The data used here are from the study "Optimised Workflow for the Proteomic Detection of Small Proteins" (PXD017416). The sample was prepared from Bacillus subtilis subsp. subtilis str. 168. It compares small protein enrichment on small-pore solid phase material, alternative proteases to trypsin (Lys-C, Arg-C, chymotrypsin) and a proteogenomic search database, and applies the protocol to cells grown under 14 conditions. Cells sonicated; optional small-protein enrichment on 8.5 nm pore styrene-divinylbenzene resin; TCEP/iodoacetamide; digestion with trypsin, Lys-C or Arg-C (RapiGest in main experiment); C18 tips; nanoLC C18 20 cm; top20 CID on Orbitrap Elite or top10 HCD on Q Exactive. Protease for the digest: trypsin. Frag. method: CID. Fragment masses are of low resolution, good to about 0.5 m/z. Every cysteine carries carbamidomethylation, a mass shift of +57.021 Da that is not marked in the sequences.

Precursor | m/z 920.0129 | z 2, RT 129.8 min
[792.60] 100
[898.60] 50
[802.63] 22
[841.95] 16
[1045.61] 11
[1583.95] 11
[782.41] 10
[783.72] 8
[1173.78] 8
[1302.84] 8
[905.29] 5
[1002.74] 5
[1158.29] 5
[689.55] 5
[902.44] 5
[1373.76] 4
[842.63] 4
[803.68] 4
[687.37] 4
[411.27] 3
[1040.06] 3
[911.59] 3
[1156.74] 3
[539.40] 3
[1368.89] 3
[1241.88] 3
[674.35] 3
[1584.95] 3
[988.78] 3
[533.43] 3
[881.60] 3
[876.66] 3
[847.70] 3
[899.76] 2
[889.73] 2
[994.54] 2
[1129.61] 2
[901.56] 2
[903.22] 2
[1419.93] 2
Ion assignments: [(533.43, "y4"), (689.55, "y5"), (802.63, "y6"), (988.78, "y8"), (1045.61, "y9"), (1173.78, "y10"), (1302.84, "y11"), (1373.76, "y12"), (1583.95, "y14"), (792.60, "y14++"), (841.95, "y15++"), (1419.93, "b13"), (1156.74, "y10-NH3"), (783.72, "y14-H2O++"), (803.68, "y6 M+1"), (1584.95, "y14 M+1")]
Proposed peptides: {"(+43.01)-LVPLAEQGADLRICLK": "probable"}
Modifications: carbamylation on the N-terminus; Calculated mass: 1838.0084 Da; Matched intensity: 61%; Cleavages seen: 11 of 15; Protein: Anti-sigma-B factor antagonist (rsbV, P17903); Position in protein: 34-49; Organism: Bacillus subtilis; Order not shown by the fragments: P3-L4, A9-D10, C14-K16